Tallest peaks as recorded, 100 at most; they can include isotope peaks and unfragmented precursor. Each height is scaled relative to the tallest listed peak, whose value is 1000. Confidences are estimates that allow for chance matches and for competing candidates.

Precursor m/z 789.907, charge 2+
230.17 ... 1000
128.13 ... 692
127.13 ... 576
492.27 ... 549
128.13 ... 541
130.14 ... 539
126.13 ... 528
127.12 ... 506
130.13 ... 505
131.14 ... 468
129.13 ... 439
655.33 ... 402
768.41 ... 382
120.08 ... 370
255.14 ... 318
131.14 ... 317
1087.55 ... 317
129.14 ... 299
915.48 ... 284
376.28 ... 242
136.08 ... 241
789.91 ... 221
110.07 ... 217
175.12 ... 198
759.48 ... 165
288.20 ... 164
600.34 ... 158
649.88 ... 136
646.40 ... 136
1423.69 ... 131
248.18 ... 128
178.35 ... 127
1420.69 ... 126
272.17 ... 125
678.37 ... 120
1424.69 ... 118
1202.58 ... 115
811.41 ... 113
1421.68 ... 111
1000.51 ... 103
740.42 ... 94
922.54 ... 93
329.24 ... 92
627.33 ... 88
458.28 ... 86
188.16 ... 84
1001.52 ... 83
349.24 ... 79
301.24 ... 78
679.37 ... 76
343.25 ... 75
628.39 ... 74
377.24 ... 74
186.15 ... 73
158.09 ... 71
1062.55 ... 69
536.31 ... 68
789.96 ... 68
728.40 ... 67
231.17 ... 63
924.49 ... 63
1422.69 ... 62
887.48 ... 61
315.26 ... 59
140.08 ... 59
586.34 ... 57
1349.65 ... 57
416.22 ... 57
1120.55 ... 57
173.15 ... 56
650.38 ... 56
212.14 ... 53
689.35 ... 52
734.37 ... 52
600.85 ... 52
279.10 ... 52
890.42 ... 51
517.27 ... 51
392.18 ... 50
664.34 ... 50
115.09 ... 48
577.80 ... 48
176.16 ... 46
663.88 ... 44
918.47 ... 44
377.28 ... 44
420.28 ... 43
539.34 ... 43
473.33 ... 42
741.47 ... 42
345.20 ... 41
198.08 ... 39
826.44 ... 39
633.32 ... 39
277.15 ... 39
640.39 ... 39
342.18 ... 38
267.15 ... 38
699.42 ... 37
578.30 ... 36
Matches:
1. (+229.16)-FDYIFFTGSPR [secure, 99%]
PTMs: a TMT 6/10/11-plex tag on the N-terminus
Chemical formula: C74[13C]4H108N15[15N]O19
Calculated mass: 1577.8081 Da
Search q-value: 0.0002
Measured neutral mass: 1577.799 Da
Marked peaks:
* 120.08 = imm. F
* 126.13 = reporter ion
* 127.12 = reporter ion
* 127.13 = reporter ion
* 128.13 = reporter ion
* 128.13 = reporter ion
* 129.13 = reporter ion
* 129.14 = reporter ion
* 130.13 = reporter ion
* 130.14 = reporter ion
* 131.14 = reporter ion
* 131.14 = reporter ion
* 136.08 = imm. Y
* 158.09 = y1-NH3
* 175.12 = y1
* 230.17 = tag ion
* 231.17 = tag ion+i
* 255.14 = y2-NH3
* 272.17 = y2
* 277.15 = internal-YI
* 279.10 = internal-DY
* 342.18 = y3-NH3
* 349.24 = a1
* 377.24 = b1
* 392.18 = internal-DYI
* 416.22 = y4
* 492.27 = b2
* 517.27 = y5
* 627.33 = a3
* 655.33 = b3
* 664.34 = y6
* 740.42 = a4
* 768.41 = b4
* 789.91 = prec²⁺
* 811.41 = y7
* 887.48 = a5
* 915.48 = b5
* 924.49 = y8
* 1062.55 = b6
* 1087.55 = y9
* 1202.58 = y10

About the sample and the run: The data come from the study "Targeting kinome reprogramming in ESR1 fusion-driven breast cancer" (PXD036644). Organisms in this study: Homo sapiens and Mus musculus. Experimental condition: material: patient-derived xenograft tumor; clinical group: ER-positive breast cancer; fraction: 04. The peptides come from proteins digested with trypsin. These are HCD spectra acquired on LTQ Orbitrap.